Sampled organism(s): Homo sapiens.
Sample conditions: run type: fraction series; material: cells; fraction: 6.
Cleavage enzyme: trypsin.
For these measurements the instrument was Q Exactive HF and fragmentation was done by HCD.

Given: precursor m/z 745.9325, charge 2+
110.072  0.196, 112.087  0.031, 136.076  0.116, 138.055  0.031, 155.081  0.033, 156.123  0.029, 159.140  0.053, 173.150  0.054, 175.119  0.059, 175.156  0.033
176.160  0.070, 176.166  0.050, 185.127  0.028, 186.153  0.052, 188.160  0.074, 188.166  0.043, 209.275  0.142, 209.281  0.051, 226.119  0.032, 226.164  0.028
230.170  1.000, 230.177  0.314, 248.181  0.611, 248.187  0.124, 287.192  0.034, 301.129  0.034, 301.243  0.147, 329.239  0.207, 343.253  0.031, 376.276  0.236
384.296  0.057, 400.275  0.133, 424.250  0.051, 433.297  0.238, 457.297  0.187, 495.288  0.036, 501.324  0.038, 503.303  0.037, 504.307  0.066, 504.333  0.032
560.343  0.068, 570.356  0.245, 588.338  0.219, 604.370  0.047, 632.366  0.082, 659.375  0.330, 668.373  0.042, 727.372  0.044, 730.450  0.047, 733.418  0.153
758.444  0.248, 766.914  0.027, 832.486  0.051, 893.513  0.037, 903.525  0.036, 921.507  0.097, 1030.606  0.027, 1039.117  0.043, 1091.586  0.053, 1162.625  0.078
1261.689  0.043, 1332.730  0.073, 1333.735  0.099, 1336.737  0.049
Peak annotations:
m/z 376.276: y1 +K[+229.1629]
m/z 433.297: y2 +G
m/z 570.356: y3 +H
m/z 733.418: y4 +Y
m/z 832.486: y5 +V
m/z 903.525: y6 +A
m/z 1091.586: y8 +GM
m/z 1162.625: y9 +A
m/z 329.239: b1 +[+229.1629]-V
m/z 400.275: b2 +A
m/z 457.297: b3 +G
m/z 588.338: b4 +M
m/z 659.375: b5 +A
m/z 758.444: b6 +V
m/z 921.507: b7 +Y
m/z 301.243: a1
m/z 560.343: a4
m/z 730.450: a6
m/z 893.513: a7
m/z 301.129: int. YH
m/z 110.072: imm. H
m/z 136.076: imm. Y
m/z 230.170: intact tag
Suggested sequence: [+229.1629]-VAGMAVYHGK[+229.1629]
Probability: 99%
PTMs: a TMT 6/10/11-plex tag on the N-terminus and a TMT 6/10/11-plex tag on K10
Elemental formula: C62[13C]8H113N15[15N]2O16S
Calculated monoisotopic mass: 1489.8481 Da
Precursor error: +1.6 ppm
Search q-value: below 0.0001
Protein's organism: Homo sapiens
Neutral mass: 1489.850 Da
Stretches of unproven order: none